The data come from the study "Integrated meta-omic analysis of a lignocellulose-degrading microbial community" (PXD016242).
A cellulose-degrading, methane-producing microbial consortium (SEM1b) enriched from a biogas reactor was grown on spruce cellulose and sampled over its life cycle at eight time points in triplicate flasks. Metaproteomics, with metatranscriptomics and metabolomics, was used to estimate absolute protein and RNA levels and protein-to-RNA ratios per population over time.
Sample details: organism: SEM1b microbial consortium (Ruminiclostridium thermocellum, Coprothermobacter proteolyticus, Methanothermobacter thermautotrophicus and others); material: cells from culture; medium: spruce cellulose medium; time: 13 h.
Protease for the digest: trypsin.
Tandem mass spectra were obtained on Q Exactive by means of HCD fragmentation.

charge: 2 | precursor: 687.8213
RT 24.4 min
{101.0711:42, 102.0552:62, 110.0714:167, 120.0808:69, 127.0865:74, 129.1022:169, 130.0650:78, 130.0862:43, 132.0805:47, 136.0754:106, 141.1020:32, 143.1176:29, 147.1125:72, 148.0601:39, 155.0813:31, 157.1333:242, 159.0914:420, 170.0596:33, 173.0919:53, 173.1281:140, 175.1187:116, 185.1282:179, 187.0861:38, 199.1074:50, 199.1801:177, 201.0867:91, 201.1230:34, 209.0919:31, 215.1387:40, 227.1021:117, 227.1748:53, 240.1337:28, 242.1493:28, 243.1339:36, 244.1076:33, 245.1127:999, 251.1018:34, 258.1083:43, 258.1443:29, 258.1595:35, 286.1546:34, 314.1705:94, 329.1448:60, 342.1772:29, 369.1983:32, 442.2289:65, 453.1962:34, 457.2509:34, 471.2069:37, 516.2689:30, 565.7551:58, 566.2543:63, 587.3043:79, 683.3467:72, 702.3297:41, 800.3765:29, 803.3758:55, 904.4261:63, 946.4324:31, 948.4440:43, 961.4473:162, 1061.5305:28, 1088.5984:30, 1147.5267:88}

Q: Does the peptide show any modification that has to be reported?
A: No reportable modification.

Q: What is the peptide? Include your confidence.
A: IAEQLYGEPEPE (confidence 0.90)

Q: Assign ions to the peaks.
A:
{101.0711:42 imm Q, 102.0552:62 imm E, 110.0714:167 ?, 120.0808:69 ?, 127.0865:74 ?, 129.1022:169 ?, 130.0650:78 ?, 130.0862:43 ?, 132.0805:47 ?, 136.0754:106 imm Y, 141.1020:32 ?, 143.1176:29 ?, 147.1125:72 ?, 148.0601:39 y1, 155.0813:31 ?, 157.1333:242 a2, 159.0914:420 ?, 170.0596:33 ?, 173.0919:53 ?, 173.1281:140 ?, 175.1187:116 ?, 185.1282:179 b2, 187.0861:38 ?, 199.1074:50 ?, 199.1801:177 ?, 201.0867:91 ?, 201.1230:34 ?, 209.0919:31 ?, 215.1387:40 ?, 227.1021:117 y2-H2O, 227.1748:53 ?, 240.1337:28 ?, 242.1493:28 ?, 243.1339:36 ?, 244.1076:33 ?, 245.1127:999 y2, 251.1018:34 ?, 258.1083:43 ?, 258.1443:29 ?, 258.1595:35 ?, 286.1546:34 ?, 314.1705:94 b3, 329.1448:60 internal AEQ, 342.1772:29 ?, 369.1983:32 ?, 442.2289:65 b4, 453.1962:34 y4-H2O, 457.2509:34 ?, 471.2069:37 y4, 516.2689:30 ?, 565.7551:58 ?, 566.2543:63 ?, 587.3043:79 ?, 683.3467:72 ?, 702.3297:41 ?, 800.3765:29 ?, 803.3758:55 ?, 904.4261:63 ?, 946.4324:31 ?, 948.4440:43 ?, 961.4473:162 ?, 1061.5305:28 ?, 1088.5984:30 ?, 1147.5267:88 ?}

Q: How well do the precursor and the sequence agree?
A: Since the calculated m/z is 687.8248, the error works out to -5.1 ppm.